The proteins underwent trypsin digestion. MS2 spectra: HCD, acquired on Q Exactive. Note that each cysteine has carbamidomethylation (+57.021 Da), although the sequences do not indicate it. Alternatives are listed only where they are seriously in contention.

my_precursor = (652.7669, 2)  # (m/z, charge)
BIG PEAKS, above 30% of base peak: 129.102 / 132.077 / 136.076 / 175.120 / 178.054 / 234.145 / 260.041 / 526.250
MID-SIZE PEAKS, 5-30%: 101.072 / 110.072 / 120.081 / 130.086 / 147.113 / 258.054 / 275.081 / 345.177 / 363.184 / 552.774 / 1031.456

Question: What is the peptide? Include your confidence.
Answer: NCNDFQYESK
Probability: 99%

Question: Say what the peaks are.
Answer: [(234.15, "y_2+"), (129.10, "y_1-H2O+"), (526.25, "y_4+"), (136.08, "immonium Y"), (120.08, "immonium F"), (147.11, "y_1+"), (275.08, "b_2+"), (258.05, "b_2-NH3+"), (130.09, "y_1-NH3+"), (101.07, "immonium Q"), (363.18, "y_3+"), (345.18, "y_3-H2O+")]